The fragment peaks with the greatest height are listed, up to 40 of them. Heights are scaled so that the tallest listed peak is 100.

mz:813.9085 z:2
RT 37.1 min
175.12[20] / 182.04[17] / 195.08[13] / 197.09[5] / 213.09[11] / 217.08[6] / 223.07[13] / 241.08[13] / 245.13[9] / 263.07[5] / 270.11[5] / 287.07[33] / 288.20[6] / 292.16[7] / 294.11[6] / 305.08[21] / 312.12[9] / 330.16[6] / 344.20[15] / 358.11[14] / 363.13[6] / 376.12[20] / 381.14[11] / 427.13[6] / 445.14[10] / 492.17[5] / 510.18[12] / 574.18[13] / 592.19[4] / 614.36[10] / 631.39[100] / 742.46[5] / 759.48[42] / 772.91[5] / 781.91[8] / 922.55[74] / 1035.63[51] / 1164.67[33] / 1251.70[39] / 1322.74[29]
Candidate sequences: {"(+42.01)-DM(+15.99)ASELYKPFVIR": "moderate, 80%", "none of these": "very weak, 20%"}
Neutral mass: 1625.802 Da
Ions assigned:
631.39  y5
922.55  y7
1035.63  y8
759.48  y6
1251.70  y10
287.07  b2-H2O
1164.67  y9
1322.74  y11
305.08  b2
376.12  b3
175.12  y1
344.20  internal PFV
358.11  b3-H2O
241.08  b2-CH4SO
574.18  b5-H2O
614.36  y5-NH3
445.14  b4-H2O
245.13  internal PF
312.12  b3-CH4SO
781.91  parent-CH4SO^2
292.16  internal YK
330.16  internal SEL
288.20  y2
217.08  internal SE
742.46  y6-NH3
592.19  b5

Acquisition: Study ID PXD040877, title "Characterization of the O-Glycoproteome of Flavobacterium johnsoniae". Sample species: Flavobacterium johnsoniae UW101. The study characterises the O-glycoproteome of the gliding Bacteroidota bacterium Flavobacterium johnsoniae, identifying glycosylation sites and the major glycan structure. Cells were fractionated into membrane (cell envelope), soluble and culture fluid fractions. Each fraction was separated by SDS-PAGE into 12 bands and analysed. Experimental condition: strain: UW101; material: soluble fraction; extract: SDS-PAGE gel bands, trypsin digest. The protease here was trypsin. Spectra were acquired on Orbitrap Fusion Lumos.